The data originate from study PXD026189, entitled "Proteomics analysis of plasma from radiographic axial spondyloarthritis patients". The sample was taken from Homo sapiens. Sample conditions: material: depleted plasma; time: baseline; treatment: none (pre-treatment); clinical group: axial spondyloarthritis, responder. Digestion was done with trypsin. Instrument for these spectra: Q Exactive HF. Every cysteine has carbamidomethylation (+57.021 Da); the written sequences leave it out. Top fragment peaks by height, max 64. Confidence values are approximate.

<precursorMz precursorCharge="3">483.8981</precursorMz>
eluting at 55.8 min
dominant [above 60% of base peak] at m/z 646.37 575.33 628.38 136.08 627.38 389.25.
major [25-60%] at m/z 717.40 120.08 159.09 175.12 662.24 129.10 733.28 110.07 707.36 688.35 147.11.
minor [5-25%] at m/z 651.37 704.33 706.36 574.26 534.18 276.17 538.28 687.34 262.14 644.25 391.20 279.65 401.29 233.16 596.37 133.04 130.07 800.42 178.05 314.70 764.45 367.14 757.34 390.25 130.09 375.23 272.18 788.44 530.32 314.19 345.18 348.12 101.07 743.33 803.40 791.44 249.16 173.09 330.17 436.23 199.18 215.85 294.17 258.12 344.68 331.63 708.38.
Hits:
* AEM[+15.9949]ADQAAAWLTR (99%)
PTMs: oxidation on M3
Elemental formula: C61H96N18O21S
Mass error: +0.5 ppm
Matched intensity: 38%
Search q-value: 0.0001
Source protein: Complement C4-B (C4B, P0C0L5)
Precursor neutral mass: 1448.672 Da
Residues the ladder does not order: A1-M3, A4-D5
Explained peaks: 101.07 is Imm-Q, 159.09 is Imm-W, 173.09 is a2, 175.12 is y1, 276.17 is y2, 279.65 is y4-NH3²⁺, 348.12 is b3, 389.25 is y3, 534.18 is b5, 575.33 is y4, 646.37 is y5, 662.24 is b6, 717.40 is y6, 733.28 is b7, 788.44 is y7